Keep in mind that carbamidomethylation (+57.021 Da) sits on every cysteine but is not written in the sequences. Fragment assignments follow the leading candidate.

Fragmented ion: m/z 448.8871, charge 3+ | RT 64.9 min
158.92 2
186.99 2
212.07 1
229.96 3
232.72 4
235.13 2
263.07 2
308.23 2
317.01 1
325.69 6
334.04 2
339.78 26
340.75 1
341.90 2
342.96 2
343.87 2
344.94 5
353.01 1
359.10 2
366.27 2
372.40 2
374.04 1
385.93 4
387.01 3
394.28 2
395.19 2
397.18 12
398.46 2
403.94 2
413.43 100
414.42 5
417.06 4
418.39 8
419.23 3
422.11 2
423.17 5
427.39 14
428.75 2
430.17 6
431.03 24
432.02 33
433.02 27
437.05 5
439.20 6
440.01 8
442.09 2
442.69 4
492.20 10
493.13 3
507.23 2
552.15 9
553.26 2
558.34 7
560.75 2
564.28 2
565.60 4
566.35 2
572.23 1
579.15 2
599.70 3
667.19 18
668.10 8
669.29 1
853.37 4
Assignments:
m/z 423.17: y3 +FEK
m/z 552.15: y4 +E
m/z 667.19: y5 +D
m/z 853.37: y6 +W
m/z 427.39: y6^2
m/z 558.34: y8^2 +YV
m/z 492.20: b4
m/z 339.78: b5^2 +W
m/z 397.18: b6^2 +D
m/z 599.70: b9^2 +EFE
m/z 493.13: b4 13C
m/z 553.26: y4 13C
m/z 668.10: y5 13C
Assignment: TKYVWDEFEK (confidence 99%)
PTMs: none; Share of listed intensity explained: 28%; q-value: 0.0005; Order taken from the database: T1-K2, Y3-V4, F8-E9

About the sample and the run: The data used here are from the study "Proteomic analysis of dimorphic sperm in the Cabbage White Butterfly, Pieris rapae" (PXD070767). Material from Pieris rapae rapae was analysed. Enzyme: trypsin. Instrument: Orbitrap Fusion Lumos; fragmentation: CID. Low-resolution MS/MS; allow 0.5 m/z on fragment masses.